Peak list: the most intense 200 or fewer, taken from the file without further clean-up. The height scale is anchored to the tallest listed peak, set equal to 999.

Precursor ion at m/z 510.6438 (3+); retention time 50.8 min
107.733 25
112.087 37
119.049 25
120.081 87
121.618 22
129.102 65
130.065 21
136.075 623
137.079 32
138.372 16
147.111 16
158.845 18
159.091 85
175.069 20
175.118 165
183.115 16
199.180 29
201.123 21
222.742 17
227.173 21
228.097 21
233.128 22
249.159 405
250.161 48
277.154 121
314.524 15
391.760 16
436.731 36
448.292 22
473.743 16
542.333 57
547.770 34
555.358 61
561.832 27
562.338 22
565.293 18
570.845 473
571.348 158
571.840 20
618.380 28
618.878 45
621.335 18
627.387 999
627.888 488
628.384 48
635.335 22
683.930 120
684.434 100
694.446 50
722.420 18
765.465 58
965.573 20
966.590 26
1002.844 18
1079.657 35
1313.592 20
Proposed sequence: YLLGTSLARPVIAR (almost certain, 99%)
PTMs: none
Monoisotopic mass: 1528.9089 Da
Precursor mass error: +0.4 ppm
Matched intensity: 83%
Assigned peaks: [(112.087, "imm. R-NH3"), (136.075, "imm. Y"), (137.079, "imm. Y isotope"), (175.118, "y1"), (199.180, "internal-LL-CO"), (201.123, "internal-SL"), (227.173, "internal-LL"), (249.159, "a2"), (250.161, "a2 isotope"), (277.154, "b2"), (448.292, "y8²⁺"), (542.333, "y10²⁺"), (555.358, "y5"), (561.832, "y11-H2O²⁺"), (562.338, "y11-H2O²⁺ isotope"), (570.845, "y11²⁺"), (571.348, "y11²⁺ isotope"), (618.380, "y12-H2O²⁺"), (618.878, "y12-NH3²⁺"), (627.387, "y12²⁺"), (627.888, "y12²⁺ isotope"), (628.384, "y12²⁺ 2nd isotope"), (635.335, "b6"), (683.930, "y13²⁺"), (684.434, "y13²⁺ isotope"), (765.465, "y7-NH3")]

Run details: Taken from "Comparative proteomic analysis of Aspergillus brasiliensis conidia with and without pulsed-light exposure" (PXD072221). The biological source of the sample is Aspergillus brasiliensis CBS 101740. Recorded for this sample: strain: CBS 101740; material: conidia; treatment: pulsed light; dose: 1.24 J/cm2. The digestion used trypsin. Spectrometer: Q Exactive HF.